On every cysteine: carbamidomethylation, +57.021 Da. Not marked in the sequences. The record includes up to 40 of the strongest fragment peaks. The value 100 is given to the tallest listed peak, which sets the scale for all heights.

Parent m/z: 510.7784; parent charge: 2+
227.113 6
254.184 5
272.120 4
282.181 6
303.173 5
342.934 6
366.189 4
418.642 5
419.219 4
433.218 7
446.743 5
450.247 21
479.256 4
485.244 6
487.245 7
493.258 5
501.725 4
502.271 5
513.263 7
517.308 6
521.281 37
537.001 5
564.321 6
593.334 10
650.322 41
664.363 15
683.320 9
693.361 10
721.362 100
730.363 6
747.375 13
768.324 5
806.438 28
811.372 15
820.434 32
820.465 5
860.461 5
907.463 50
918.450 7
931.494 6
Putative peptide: LSVAEAFQR, very strong
Calculated mass: 1019.5400 Da | Precursor mass error: +2.2 ppm | Bond coverage: 7 of 8 | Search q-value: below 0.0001 | Protein: Lysyl-tRNA synthetase (CCNA_00757, A0A0H3C7Q6) | Protein positions: 171-179 | Order not fixed by the main ion series: Q8-R9
Fragment matches:
b3-18 282.181
y2 303.173
y3-17 433.218
y3 450.247
parent-17^2+ 502.271
y4 521.281
y5 650.322
y6 721.362
y7 820.434
y8 907.463

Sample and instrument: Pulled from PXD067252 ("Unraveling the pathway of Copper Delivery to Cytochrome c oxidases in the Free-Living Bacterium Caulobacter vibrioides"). The sample was taken from Caulobacter vibrioides NA1000. The sample: strain: NA1000; material: whole cells. Digestion: trypsin. For these measurements the instrument was timsTOF Pro.